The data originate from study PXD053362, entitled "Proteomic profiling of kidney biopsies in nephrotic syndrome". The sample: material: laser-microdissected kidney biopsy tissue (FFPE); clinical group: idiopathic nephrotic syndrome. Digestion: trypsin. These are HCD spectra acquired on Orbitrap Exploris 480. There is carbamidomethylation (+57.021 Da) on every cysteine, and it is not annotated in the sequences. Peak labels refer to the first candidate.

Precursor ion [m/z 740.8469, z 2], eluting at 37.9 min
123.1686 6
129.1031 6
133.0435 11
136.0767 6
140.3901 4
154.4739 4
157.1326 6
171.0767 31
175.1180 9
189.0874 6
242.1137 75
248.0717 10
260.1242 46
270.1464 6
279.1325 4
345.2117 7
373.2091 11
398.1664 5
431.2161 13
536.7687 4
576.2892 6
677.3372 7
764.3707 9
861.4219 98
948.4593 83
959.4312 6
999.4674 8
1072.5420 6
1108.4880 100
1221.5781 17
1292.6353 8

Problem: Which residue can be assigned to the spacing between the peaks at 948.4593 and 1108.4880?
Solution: Delta = 160.0287; match: cysteine (C) with carbamidomethylation (residue mass 160.0306).

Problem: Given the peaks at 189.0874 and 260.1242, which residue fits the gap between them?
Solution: The step is 71.0368; alanine (A) has residue mass 71.0371 and matches it.

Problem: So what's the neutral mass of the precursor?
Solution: 1479.679 Da [(m/z − 1.00728) × 2].

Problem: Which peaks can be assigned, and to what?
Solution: {"y1": 175.1180, "y4": 576.2892, "y5": 677.3372, "y6": 764.3707, "y7": 861.4219, "y7^2+": 431.2161, "y8": 948.4593, "y9": 1108.4880, "y10": 1221.5781, "b2": 189.0874, "b3": 260.1242, "b4": 373.2091, "b2-18": 171.0767, "b3-18": 242.1137, "a4": 345.2117, "internal CS": 248.0717, "imm(C(cam))": 133.0435}

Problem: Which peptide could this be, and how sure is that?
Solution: STALCSPSTCQLR [almost certain]

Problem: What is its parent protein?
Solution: Keratin-associated protein 13-4 (KRTAP13-4, Q3LI77), residues 32 to 44.

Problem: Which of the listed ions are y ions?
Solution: y1, y4, y5, y6, y7, y8, y9 and y10.

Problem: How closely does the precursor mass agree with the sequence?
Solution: The error is -1.2 ppm, given a calculated m/z of 740.8478.

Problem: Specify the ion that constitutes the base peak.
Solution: The ion y9 accounts for m/z 1108.4880: the last 9 residues (CSPSTCQLR), charge 1+.